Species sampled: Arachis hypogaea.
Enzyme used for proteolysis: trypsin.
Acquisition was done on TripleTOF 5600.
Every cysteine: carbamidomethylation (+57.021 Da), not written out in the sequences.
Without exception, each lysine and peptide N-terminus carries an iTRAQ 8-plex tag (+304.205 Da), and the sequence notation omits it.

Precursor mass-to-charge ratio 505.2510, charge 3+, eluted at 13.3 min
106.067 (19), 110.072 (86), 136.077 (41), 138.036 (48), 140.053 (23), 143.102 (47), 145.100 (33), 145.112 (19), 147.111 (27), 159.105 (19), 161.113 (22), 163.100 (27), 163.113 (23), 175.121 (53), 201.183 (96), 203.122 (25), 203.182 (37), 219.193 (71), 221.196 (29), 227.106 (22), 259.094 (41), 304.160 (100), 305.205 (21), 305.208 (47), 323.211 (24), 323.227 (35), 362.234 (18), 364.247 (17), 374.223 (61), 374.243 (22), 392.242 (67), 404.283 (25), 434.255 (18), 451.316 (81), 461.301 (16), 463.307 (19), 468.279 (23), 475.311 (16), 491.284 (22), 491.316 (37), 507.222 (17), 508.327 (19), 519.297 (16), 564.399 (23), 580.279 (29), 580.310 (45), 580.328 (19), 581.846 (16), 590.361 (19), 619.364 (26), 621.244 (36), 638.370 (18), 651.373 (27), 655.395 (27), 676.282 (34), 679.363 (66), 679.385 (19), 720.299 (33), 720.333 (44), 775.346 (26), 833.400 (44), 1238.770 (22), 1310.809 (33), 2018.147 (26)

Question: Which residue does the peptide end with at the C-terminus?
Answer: Arginine, symbol R.

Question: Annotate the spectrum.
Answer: 175.121 is y1; 304.160 is y2; 676.282 is y5; 775.346 is y6; 392.242 is b1; 491.316 is b2; 638.370 is b3; 364.247 is a1; 463.307 is a2

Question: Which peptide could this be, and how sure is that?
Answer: SVFTVNEEER
Confidence in the match: very high

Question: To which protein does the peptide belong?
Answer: glutathione transferase (Ahy_A04g019674, A0A444ZNA3), residues 113 to 122; the same sequence is also encoded elsewhere (other genes: 2).

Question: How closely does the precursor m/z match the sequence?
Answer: Computed m/z 505.2648, giving -27.4 ppm error.